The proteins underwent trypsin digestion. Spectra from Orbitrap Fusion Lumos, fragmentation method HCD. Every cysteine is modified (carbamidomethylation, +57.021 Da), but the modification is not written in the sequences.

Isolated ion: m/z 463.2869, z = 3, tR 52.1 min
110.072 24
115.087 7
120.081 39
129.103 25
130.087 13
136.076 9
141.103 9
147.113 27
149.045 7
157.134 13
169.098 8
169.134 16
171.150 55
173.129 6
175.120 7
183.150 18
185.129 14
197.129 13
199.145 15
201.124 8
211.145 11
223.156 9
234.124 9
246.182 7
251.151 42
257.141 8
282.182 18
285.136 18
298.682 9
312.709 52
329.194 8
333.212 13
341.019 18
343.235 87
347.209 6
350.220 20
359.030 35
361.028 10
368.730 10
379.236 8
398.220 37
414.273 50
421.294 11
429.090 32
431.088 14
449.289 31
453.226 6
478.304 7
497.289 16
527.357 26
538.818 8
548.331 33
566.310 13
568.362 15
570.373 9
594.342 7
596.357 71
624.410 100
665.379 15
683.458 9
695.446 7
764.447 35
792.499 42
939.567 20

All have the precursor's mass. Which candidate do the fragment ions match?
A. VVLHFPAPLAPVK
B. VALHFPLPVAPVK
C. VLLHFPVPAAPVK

A.

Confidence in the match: high
Assignments:
- 147.113: y1
- 246.182: y2
- 343.235: y3
- 414.273: y4
- 527.357: y5
- 624.410: y6
- 312.709: y6^2+
- 695.446: y7
- 792.499: y8
- 939.567: y9
- 538.818: y10^2+
- 199.145: b2
- 449.289: b4
- 596.357: b5
- 298.682: b5^2+
- 347.209: b6^2+
- 764.447: b7
- 129.103: y1-18
- 130.087: y1-17
- 171.150: a2
- 421.294: a4
- 568.362: a5
- 141.103: internal PA-28
- 157.134: internal LA-28
- 169.098: internal PA
- 169.134: internal PV-28
- 183.150: internal PL-28
- 185.129: internal LA
- 197.129: internal PV
- 211.145: internal PL
- 223.156: internal LH-28
- 251.151: internal LH
- 257.141: internal HF-28
- 282.182: internal APL
- 285.136: internal HF
- 350.220: internal VLH
- 379.236: internal PAPL
- 398.220: internal LHF
- 453.226: internal HFPA
- 478.304: internal PLAPV
- 497.289: internal VLHF
- 110.072: H immonium
- 120.081: F immonium